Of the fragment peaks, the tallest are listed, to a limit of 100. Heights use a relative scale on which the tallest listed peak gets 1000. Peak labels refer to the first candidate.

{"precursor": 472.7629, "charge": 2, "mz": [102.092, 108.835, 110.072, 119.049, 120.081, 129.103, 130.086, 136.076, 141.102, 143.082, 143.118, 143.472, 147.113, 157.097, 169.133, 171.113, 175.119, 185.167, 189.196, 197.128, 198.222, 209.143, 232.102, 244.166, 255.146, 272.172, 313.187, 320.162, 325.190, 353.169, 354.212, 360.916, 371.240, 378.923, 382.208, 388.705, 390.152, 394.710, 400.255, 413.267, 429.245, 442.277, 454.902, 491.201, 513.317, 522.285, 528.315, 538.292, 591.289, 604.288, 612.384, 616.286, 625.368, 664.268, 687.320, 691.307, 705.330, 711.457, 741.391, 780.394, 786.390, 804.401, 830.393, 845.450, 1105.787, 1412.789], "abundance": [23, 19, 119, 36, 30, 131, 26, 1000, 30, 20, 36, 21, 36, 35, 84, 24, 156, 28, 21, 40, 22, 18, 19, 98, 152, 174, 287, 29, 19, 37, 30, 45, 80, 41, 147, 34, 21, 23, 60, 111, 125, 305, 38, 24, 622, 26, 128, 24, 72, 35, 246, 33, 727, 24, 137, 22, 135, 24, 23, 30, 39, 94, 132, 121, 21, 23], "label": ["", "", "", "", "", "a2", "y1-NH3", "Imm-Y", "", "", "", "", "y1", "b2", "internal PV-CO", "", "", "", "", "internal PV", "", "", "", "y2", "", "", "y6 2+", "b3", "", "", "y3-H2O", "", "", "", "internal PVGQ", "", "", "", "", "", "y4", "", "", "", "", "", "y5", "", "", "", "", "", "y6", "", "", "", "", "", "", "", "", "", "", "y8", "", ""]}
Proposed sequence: VGYPVGQPK
Match probability: 99%
PTMs: none
Calculated monoisotopic mass: 943.5127 Da
Matched intensity: 46%
Cleavages seen: 7 of 8
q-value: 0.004
Species: Verticillium dahliae

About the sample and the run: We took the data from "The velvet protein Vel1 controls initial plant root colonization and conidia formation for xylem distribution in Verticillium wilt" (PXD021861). Organism: Verticillium dahliae JR2. Conditions of this sample: strain: JR2; material: mycelium; medium: potato dextrose medium; time: 72 h growth; extract: GFP-Trap affinity pull-down. Digestion of the proteins employed trypsin. Note that the instrument was Q Exactive HF. Note that fragments of known charge are reported as if singly charged.